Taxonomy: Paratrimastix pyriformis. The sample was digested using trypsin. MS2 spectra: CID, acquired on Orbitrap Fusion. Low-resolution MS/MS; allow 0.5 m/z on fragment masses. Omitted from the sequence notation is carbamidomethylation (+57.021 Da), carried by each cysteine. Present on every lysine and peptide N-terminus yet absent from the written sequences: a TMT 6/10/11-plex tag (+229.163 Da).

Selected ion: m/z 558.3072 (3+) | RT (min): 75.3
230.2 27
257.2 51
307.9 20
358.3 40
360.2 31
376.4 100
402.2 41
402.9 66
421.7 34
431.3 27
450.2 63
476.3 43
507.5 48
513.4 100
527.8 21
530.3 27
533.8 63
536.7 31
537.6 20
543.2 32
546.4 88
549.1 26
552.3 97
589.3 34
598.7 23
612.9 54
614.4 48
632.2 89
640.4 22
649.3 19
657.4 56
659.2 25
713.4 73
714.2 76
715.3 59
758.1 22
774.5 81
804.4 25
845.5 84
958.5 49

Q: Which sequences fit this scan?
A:
  AWGDDAITTHK 0.99

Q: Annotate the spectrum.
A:
307.9  y3^2
358.3  y1-H2O or y4^2
376.4  y1
450.2  y6^2
513.4  y2
530.3  b8^2
552.3  parent-H2O^3
614.4  y3
640.4  b10-H2O^2
649.3  b10^2
659.2  b4
774.5  b5
845.5  b6
958.5  b7

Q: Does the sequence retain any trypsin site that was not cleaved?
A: No.